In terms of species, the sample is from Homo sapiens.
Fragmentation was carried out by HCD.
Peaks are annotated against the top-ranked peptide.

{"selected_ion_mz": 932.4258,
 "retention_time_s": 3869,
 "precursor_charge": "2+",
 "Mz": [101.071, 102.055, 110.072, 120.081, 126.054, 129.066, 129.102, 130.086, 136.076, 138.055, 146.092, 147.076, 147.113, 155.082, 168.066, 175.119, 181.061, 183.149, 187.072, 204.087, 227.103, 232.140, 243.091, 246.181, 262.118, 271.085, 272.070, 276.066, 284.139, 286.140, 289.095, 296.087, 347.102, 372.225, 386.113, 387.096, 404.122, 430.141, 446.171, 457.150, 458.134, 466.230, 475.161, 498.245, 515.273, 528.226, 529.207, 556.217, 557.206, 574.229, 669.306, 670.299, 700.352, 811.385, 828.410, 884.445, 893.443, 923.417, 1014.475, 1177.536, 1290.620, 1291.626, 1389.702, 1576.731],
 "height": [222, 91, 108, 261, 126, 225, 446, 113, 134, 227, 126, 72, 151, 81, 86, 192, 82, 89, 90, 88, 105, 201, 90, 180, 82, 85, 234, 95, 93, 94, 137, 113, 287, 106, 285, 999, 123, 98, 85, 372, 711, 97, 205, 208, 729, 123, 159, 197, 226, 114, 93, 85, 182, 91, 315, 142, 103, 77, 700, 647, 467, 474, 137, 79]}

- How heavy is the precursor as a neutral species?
  1862.837 Da, found by subtracting 1.00728 from the m/z and multiplying the difference by 2.

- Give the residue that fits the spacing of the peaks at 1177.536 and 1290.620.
  Gap 113.084: leucine or isoleucine (L/I), residue mass 113.084.

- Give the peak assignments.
  y(1) +R 175.12, y(2) +G 232.14, y(4) +PW 515.27, y(6) +GQ 700.35, y(7) +Q 828.41, y(9) +GE 1014.48, y(10) +Y 1177.54, y(11) +L 1290.62, y(12) +V 1389.70, b(2) +QC(+57.02) 289.10, b(3) +D 404.12, b(4) +A 475.16, b(5) +V 574.23, y(4)-NH3 498.25, y(7)-NH3 811.39, b(2)-H2O 271.09, b(2)-NH3 272.07, b(3)-H2O 386.11, b(3)-NH3 387.10, b(4)-H2O 457.15, b(4)-NH3 458.13, b(5)-H2O 556.22, b(5)-NH3 557.21, b(6)-H2O 669.31, a(1) 101.07, parent-H2O^2+ 923.42, internal-DA 187.07, internal-C(+57.02)D 276.07, internal-PW 284.14, internal-DAV 286.14, internal-C(+57.02)DA 347.10, internal-C(+57.02)DAV 446.17, immonium E 102.06, immonium Y 136.08, y(11) isotope 1291.63

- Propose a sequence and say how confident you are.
  QC(+57.02)DAVLYGEQGQPWGR
Confidence: 99%

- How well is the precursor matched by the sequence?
  Calculation gives m/z 932.4258, hence an error of 0.0 ppm.

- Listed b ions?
  b2, b3, b4 and b5.